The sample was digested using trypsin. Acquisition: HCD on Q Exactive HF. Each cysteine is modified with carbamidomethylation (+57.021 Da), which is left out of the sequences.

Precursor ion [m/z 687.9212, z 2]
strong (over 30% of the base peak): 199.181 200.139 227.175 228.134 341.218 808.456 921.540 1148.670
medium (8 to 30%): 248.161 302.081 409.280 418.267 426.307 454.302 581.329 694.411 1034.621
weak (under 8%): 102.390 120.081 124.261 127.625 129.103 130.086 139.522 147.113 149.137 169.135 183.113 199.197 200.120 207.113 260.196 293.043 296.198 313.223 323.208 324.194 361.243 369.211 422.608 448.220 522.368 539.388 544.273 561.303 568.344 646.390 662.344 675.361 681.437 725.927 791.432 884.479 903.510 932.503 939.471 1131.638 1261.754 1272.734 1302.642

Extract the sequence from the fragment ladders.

Precursor record: m/z 687.9212 | charge 2+ | neutral mass 1373.828 Da.

y series, C-terminal end first, starting from the mass of water plus a proton (19.018):
y1 147.113: +128.095 = K
y2 248.161: +101.048 = T
y3 361.243: +113.082 = L/I
y4 418.267: +57.024 = G
y5 581.329: +163.062 = Y
y6 694.411: +113.082 = L/I
y7 808.456: +114.045 = N
y8 921.540: +113.084 = L/I
y9 1034.621: +113.081 = L/I
y10 1148.670: +114.049 = N
y11 1261.754: +113.084 = L/I
From the final y ion to the full peptide (MH+): 113.08 = L/I

b ladder as read from the N-terminus, with a proton (1.007) as the base:
b2 227.175: +226.168 = a gap consistent with L/I + L/I
b3 341.218: +114.043 = N
b4 454.302: +113.084 = L/I
b6 681.437: +227.135 = a gap (could be A + R, or L/I + N, or Q + V, in either order)

Peptide: LLNIINLYGLTK | calculated mass: 1373.828 Da. Caveat: nothing in these steps tells L from I.

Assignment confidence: 0.99
Ion assignments: [(147.113, "y1"), (248.161, "y2"), (361.243, "y3"), (418.267, "y4"), (581.329, "y5"), (694.411, "y6"), (808.456, "y7"), (921.540, "y8"), (1034.621, "y9"), (1148.670, "y10"), (1261.754, "y11"), (227.175, "b2"), (341.218, "b3"), (454.302, "b4"), (681.437, "b6"), (129.103, "y1-H2O"), (130.086, "y1-NH3"), (791.432, "y7-NH3"), (1131.638, "y10-NH3"), (323.208, "b3-H2O"), (324.194, "b3-NH3"), (199.181, "a2"), (313.223, "a3"), (426.307, "a4"), (200.139, "int. LN-CO"), (228.134, "int. LN"), (448.220, "int. NLYG")]